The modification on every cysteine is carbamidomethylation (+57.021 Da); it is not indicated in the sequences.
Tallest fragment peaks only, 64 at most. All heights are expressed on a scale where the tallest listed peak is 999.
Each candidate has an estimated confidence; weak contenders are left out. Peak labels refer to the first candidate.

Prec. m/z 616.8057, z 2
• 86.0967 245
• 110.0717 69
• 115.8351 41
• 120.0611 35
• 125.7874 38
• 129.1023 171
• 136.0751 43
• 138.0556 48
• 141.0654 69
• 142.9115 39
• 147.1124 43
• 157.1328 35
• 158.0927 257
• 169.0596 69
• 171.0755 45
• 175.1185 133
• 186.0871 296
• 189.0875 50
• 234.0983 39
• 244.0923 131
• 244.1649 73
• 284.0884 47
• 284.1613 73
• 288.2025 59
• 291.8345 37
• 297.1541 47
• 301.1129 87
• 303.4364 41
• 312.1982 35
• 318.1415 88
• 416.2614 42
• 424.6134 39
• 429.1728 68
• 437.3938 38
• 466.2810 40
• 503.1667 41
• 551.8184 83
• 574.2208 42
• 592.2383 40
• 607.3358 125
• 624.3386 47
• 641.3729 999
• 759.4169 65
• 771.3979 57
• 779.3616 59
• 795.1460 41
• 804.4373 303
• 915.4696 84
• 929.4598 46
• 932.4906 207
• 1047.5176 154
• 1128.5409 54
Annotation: 175.1185: y1+ +R; 288.2025: y2+ +I; 416.2614: y3+ +Q; 641.3729: y5+ +PQ; 804.4373: y6+ +Y; 932.4906: y7+ +Q; 1047.5176: y8+ +D; 186.0871: b2+ +NA; 301.1129: b3+ +D; 429.1728: b4+ +Q; 592.2383: b5+ +Y; 624.3386: y5-NH3+; 915.4696: y7-NH3+; 169.0596: b2-NH3+; 284.0884: b3-NH3+; 574.2208: b5-H2O+; 158.0927: a2+; 244.0923: internal-DQ; 86.0967: imm. L/I; 136.0751: imm. Y
Candidates, best first:
* NADQYPQQIR - 99%
Mods: none
Chemical formula: C52H81N17O18
Calculated mass: 1231.5945 Da
Error: +1.9 ppm
Intensity explained: 65%
Protein match: Monooxygenase (BATR1942_16955, A0ABM5M2J2)
Species: Bacillus atrophaeus
Neutral mass: 1231.597 Da

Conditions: The sample was sourced from Bacillus atrophaeus ATCC 9372. Recorded for this sample: strain: ATCC 9372; material: spores; extract: SDS-PAGE single band, trypsin digest. Proteolytic enzyme: trypsin. Measured on Q Exactive HF.